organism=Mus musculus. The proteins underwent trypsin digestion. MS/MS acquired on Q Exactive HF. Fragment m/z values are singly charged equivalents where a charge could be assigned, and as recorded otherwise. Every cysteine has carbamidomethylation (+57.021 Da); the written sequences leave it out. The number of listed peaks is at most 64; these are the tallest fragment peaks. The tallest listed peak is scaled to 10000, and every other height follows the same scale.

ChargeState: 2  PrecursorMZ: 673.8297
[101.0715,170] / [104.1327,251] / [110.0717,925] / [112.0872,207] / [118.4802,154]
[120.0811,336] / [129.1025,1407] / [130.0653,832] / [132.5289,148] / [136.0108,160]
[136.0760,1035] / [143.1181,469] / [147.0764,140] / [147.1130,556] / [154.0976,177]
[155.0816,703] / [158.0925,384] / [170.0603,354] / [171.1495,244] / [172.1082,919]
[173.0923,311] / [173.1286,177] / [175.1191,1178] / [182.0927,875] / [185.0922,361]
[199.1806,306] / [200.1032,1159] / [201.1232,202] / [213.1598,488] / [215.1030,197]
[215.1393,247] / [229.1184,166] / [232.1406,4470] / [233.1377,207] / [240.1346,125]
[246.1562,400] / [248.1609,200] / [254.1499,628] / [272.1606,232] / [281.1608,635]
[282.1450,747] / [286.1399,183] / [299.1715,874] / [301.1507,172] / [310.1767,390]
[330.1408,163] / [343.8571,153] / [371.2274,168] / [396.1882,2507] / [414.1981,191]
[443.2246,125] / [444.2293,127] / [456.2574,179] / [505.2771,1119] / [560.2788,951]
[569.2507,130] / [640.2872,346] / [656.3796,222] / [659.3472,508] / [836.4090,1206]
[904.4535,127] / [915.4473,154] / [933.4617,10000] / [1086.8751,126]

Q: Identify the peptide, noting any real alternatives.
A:
1. QAVDPPVASFCR - 99%

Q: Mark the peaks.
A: 101.0715 is a1; 112.0872 is immonium R-NH3; 120.0811 is immonium F; 158.0925 is y1-NH3; 172.1082 is a2; 175.1191 is y1; 182.0927 is b2-H2O; 200.1032 is b2; 215.1030 is VD internal; 281.1608 is b3-H2O; 282.1450 is b3-NH3; 286.1399 is AVD internal; 299.1715 is b3; 396.1882 is b4-H2O; 414.1981 is b4; 569.2507 is y4; 640.2872 is y5; 836.4090 is y7; 915.4473 is y8-H2O; 933.4617 is y8